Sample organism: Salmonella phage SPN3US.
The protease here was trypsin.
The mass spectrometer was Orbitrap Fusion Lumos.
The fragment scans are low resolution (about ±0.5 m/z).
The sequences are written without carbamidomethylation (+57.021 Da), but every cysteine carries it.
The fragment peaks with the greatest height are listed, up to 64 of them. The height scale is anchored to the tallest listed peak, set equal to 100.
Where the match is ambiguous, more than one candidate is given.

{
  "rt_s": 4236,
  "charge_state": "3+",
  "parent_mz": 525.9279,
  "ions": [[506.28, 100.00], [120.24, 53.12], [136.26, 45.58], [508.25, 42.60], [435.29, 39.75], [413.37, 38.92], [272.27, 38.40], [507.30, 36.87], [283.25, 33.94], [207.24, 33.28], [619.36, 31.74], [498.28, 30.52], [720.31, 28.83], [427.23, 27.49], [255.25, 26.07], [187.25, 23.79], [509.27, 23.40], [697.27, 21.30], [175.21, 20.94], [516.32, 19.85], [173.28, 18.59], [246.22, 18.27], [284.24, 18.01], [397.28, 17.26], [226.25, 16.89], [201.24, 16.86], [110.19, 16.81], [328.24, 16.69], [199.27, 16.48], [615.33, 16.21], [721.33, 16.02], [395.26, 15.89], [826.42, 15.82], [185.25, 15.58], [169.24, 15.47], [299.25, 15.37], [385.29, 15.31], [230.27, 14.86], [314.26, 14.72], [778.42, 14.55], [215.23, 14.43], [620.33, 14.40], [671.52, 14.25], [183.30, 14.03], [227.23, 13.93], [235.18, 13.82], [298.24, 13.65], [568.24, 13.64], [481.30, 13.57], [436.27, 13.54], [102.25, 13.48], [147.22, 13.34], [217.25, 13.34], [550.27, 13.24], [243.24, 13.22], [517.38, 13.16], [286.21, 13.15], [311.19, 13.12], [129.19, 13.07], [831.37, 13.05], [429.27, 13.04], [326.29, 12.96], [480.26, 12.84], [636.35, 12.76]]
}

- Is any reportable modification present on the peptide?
  Negative.

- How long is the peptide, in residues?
  Length: 13 residues.

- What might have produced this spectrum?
  FYDTSLETLAYPR (99%)

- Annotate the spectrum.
  120.24: F immonium, 136.26: Y immonium, 175.21: y_1, 272.27: y_2, 283.25: a_2, 311.19: b_2, 435.29: y_3, 436.27: y_3 iso1, 506.28: y_4, 507.30: y_4 iso1, 619.36: y_5, 620.33: y_5 iso1

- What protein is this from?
  Putative virion structural protein 6 (SPN3US_0062, G5DEF5), residues 233 to 245.

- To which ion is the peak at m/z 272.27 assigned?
  mz=272.27; ion=y_2; description=the last 2 residues (PR), charge 1+

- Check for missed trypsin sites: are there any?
  No missed sites.